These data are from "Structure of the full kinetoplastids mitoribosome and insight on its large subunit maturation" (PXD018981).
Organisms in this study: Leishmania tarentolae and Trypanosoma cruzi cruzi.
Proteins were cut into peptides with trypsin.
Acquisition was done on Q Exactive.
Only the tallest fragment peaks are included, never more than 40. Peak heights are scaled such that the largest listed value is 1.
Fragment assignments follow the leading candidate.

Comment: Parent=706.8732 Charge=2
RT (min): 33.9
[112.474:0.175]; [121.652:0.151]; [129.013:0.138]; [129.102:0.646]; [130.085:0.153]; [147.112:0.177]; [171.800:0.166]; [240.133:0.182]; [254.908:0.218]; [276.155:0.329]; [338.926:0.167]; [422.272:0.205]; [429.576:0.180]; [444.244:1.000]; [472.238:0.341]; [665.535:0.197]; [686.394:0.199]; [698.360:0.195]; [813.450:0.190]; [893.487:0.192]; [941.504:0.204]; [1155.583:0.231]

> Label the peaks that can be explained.
147.112 y1
276.155 y2
444.244 y4
813.450 y7
941.504 y8
472.238 b4
129.102 y1-H2O
130.085 y1-NH3
240.133 b2-H2O
698.360 p-NH3++

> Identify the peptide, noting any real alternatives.
KEVDQQLQPAEK
Confidence in the match: 0.99

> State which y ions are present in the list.
y1, y2, y4, y7 and y8.

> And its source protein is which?
Pyruvate dehydrogenase E1 component subunit alpha (C3747_2g671, O96865, Trypanosoma cruzi), residues 335 to 346; number of other genes with the same peptide: 1.